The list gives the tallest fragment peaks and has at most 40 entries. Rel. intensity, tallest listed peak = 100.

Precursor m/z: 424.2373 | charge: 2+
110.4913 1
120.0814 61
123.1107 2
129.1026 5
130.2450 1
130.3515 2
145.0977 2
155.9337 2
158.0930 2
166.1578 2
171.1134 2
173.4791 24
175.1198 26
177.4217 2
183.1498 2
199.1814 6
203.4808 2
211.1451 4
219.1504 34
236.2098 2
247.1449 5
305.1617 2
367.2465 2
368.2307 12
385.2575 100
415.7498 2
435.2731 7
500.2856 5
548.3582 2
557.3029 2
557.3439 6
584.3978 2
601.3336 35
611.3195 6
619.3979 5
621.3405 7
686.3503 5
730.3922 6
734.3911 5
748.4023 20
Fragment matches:
175.1198,y1
385.2575,y3
500.2856,y4
601.3336,y5
748.4023,y6
247.1449,b2
158.0930,y1-NH3
367.2465,y3-H2O
368.2307,y3-NH3
730.3922,y6-H2O
219.1504,a2
183.1498,int PL-CO
211.1451,int PL
120.0814,immonium F
Peptide candidates:
* VFTDPLR 0.99
Modified residues: none | Calculated mass: 846.4600 Da | Error: +0.1 ppm | Share of listed intensity explained: 75% | Backbone bonds with an ion: 5 of 6 | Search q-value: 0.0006 | Protein match: D-lactate dehydrogenase (cytochrome) (DVU_0253, Q72FG1) | Protein positions: 22-28 | Organism: Nitratidesulfovibrio vulgaris | Neutral mass: 846.460 Da | Order not fixed by the main ion series: P5-L6

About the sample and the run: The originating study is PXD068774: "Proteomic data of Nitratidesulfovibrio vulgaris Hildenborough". Biological source: Nitratidesulfovibrio vulgaris str. Hildenborough. Sample conditions: strain: Hildenborough DSM 644; material: whole cell pellet; treatment: no sulfamethoxazole; dose: 0 µM; medium: hydrogen, acetate, sulfate; time: day 31, late stationary phase; extract: tryptic digest of crude extract. The protease here was trypsin. Fragment spectra were generated by HCD and measured on Orbitrap Fusion.